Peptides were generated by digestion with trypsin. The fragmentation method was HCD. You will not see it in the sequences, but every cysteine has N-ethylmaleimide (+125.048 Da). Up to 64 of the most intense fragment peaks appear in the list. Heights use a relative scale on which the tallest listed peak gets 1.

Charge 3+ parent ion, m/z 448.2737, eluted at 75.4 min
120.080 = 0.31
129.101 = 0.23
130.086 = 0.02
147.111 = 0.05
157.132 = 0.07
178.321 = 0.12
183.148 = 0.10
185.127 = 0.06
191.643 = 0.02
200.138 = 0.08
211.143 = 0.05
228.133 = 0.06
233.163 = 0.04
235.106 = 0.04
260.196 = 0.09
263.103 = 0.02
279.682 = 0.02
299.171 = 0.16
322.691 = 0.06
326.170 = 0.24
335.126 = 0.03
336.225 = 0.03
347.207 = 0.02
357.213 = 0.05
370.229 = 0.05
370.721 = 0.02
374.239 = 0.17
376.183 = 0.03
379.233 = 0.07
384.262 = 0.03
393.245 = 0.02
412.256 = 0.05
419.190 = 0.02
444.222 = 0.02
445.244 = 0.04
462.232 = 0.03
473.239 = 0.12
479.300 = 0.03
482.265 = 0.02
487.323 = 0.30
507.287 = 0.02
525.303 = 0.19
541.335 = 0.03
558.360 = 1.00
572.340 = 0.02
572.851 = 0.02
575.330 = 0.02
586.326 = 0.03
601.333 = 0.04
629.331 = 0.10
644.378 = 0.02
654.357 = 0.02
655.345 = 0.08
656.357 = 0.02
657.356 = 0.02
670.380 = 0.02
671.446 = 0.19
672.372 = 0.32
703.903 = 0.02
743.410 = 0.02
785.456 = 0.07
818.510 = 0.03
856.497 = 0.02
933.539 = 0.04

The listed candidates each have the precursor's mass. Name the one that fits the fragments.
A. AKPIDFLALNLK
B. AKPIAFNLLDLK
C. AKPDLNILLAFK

(A)

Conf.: near certain, 99%
Marked peaks: y(1) +K 147.11 | y(2) +L 260.20 | y(3) +N 374.24 | y(4) +L 487.32 | y(5) +A 558.36 | y(5)++ 279.68 | y(6) +L 671.45 | y(6)++ 336.23 | y(7) +F 818.51 | y(8) +D 933.54 | y(10)++ +PI 572.34 | b(2) +AK 200.14 | b(5) +PID 525.30 | b(6) +F 672.37 | b(7) +L 785.46 | b(8) +A 856.50 | y(1)-H2O 129.10 | y(1)-NH3 130.09 | y(3)-NH3 357.21 | y(5)-NH3 541.34 | b(4)-NH3 393.25 | b(5)-H2O 507.29 | b(6)-H2O 654.36 | b(6)-NH3 655.35 | a(6) 644.38 | LA-CO internal 157.13 | PI-CO internal 183.15 | LA internal 185.13 | PI internal 211.14 | LN internal 228.13 | DF-CO internal 235.11 | DF internal 263.10 | ALN internal 299.17 | PID internal 326.17 | IDF internal 376.18 | LALN internal 412.26 | PIDF internal 473.24 | PIDFL internal 586.33 | PIDFLA internal 657.36 | immonium F 120.08